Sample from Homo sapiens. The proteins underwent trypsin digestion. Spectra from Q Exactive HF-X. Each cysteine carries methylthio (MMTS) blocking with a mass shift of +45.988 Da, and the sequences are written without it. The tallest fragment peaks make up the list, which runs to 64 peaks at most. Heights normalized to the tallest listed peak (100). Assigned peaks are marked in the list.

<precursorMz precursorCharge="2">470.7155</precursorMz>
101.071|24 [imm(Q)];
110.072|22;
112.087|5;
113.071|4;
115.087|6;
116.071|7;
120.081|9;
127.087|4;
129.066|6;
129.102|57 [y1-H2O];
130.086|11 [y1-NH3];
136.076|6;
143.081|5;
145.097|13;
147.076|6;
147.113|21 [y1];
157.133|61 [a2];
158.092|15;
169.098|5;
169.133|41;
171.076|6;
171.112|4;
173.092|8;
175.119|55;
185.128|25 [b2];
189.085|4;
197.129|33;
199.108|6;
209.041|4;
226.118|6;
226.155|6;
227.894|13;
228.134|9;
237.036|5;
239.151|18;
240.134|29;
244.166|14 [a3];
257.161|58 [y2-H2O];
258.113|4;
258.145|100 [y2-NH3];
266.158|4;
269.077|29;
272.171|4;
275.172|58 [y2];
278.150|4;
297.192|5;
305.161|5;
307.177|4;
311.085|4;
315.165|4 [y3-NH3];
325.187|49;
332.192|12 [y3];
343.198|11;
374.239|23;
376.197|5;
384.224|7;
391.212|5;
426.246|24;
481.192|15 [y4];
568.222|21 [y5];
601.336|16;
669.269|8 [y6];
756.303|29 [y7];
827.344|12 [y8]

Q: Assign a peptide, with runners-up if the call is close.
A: LASTSCGQK
Estimated probability: 99%

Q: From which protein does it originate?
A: Transforming acidic coiled-coil-containing protein 1 (TACC1, O75410), residues 509 to 517.

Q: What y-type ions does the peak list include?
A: y1, y2, y3, y4, y5, y6, y7 and y8.